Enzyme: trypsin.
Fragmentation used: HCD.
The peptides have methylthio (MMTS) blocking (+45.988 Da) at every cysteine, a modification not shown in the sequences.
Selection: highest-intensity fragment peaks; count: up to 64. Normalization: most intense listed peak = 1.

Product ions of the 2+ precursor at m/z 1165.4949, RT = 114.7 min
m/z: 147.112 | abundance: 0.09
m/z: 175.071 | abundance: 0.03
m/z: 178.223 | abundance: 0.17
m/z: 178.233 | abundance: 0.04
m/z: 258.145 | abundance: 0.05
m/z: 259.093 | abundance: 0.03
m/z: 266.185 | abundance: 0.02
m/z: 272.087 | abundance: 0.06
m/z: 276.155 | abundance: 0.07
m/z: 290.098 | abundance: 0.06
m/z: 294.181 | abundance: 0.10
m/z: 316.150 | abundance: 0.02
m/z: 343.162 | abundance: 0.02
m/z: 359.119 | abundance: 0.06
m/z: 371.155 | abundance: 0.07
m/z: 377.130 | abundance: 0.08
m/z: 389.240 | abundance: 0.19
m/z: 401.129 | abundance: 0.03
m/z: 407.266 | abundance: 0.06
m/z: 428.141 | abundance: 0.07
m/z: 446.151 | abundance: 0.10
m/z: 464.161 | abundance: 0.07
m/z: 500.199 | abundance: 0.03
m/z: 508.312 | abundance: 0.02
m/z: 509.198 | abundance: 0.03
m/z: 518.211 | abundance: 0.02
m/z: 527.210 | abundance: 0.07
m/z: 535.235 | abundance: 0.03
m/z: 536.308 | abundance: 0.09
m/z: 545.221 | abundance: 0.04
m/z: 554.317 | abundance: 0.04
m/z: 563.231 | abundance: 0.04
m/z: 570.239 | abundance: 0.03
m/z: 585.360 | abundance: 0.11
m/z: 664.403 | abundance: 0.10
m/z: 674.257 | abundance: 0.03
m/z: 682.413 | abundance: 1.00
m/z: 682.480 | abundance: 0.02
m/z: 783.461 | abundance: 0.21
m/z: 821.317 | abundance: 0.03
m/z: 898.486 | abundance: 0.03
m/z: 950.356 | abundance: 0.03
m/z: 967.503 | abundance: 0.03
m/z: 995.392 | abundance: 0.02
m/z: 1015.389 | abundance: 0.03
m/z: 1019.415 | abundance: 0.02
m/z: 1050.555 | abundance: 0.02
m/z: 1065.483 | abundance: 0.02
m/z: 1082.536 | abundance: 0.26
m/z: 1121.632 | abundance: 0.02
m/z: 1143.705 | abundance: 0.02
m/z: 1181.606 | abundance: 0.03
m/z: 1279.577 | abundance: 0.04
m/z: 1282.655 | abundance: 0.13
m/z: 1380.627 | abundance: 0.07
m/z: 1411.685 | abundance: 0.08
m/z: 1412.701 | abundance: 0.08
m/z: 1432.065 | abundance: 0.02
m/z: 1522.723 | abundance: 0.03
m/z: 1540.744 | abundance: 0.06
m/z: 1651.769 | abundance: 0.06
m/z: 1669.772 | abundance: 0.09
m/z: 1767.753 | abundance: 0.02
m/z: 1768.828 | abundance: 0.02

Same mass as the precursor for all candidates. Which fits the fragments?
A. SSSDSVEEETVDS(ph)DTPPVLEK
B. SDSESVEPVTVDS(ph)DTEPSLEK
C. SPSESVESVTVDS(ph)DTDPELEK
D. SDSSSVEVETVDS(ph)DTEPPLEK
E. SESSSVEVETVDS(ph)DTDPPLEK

Candidate A, SSSDSVEEETVDS(ph)DTPPVLEK. Matched b and y ions stand at 17 for A, 4 for B, 3 for C, 8 for D and 3 for E.

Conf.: 95%
Interpreted peaks: {"147.112": "y1", "175.071": "b2", "258.145": "y2-H2O", "259.093": "internal-EE", "272.087": "internal-SSD-H2O", "276.155": "y2", "290.098": "internal-SSD", "294.181": "internal-PPV", "316.150": "internal-SVE", "359.119": "b4-H2O", "377.130": "b4", "389.240": "y3", "407.266": "internal-PPVL", "446.151": "b5-H2O", "464.161": "b5", "535.235": "a6", "536.308": "internal-PPVLE", "545.221": "b6-H2O", "563.231": "b6", "585.360": "y5", "664.403": "y6-H2O", "674.257": "b7-H2O", "682.413": "y6", "783.461": "y7", "821.317": "b8", "898.486": "y8", "950.356": "b9", "967.503": "y9-H3PO4", "1065.483": "y9", "1082.536": "y10-H3PO4", "1181.606": "y11-H3PO4", "1279.577": "y11", "1282.655": "y12-H3PO4", "1380.627": "y12", "1411.685": "y13-H3PO4", "1540.744": "y14-H3PO4", "1669.772": "y15-H3PO4", "1767.753": "y15"}